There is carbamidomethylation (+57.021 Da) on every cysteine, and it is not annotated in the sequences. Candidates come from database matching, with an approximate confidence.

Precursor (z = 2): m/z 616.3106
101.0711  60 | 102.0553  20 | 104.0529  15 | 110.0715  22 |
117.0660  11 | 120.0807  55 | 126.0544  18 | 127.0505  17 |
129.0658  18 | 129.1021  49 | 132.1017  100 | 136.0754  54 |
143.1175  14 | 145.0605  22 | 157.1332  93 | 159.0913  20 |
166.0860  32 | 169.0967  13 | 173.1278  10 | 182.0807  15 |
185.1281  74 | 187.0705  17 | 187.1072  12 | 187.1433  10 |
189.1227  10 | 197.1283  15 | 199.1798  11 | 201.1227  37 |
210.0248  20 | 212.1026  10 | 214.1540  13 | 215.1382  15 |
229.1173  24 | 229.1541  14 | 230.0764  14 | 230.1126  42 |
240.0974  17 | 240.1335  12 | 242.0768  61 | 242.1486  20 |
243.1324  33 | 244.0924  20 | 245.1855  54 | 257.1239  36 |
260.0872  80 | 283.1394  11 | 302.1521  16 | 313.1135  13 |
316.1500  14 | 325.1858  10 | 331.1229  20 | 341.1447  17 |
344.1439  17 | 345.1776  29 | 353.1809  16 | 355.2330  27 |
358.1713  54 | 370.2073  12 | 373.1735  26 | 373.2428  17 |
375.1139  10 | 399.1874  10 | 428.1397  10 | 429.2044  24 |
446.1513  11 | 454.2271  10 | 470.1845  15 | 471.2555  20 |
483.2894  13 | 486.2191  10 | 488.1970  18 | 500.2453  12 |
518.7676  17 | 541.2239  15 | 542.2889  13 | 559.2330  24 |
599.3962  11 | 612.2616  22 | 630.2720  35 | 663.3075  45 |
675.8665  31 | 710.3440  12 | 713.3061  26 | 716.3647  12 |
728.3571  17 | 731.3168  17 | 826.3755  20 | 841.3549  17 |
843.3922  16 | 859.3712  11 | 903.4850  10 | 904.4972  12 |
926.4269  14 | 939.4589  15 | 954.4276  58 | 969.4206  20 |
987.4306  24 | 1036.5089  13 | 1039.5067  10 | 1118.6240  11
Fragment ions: 132.10 (y1+) | 245.19 (y2+) | 373.24 (y3+) | 145.06 (b2+) | 260.09 (b3+) | 373.17 (b4+) | 488.20 (b5+) | 559.23 (b6+) | 630.27 (b7+) | 731.32 (b8+) | 859.37 (b9+) | 987.43 (b10+) | 355.23 (y3-H2O+) | 483.29 (y4-H2O+) | 127.05 (b2-H2O+) | 242.08 (b3-H2O+) | 470.18 (b5-H2O+) | 541.22 (b6-H2O+) | 612.26 (b7-H2O+) | 713.31 (b8-H2O+) | 969.42 (b10-H2O+) | 117.07 (a2+) | 345.18 (a4+) | 316.15 (int SDL) | 344.14 (int DLD) | 358.17 (int TQQ) | 370.21 (int QQL) | 471.26 (int TQQL) | 101.07 (imm(Q))
ID: GSDLDAATQQLL [99%]
Modifications: none
Theoretical neutral mass: 1230.6092 Da
Precursor mass error: -2.1 ppm
Share of listed intensity explained: 37%
Backbone bonds with an ion: 10 of 11
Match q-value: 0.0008
Taxon: Homo sapiens

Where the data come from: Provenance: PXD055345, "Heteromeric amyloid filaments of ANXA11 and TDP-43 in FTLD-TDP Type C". Source organism: Homo sapiens. Sample details: material: prefrontal cortex, sarkosyl-insoluble filament extract; clinical group: FTLD-TDP type C; extract: sarkosyl-insoluble, chymotrypsin digest; fraction: 1. Enzyme used for proteolysis: chymotrypsin. Note that the data were acquired on Q Exactive Plus with HCD fragmentation.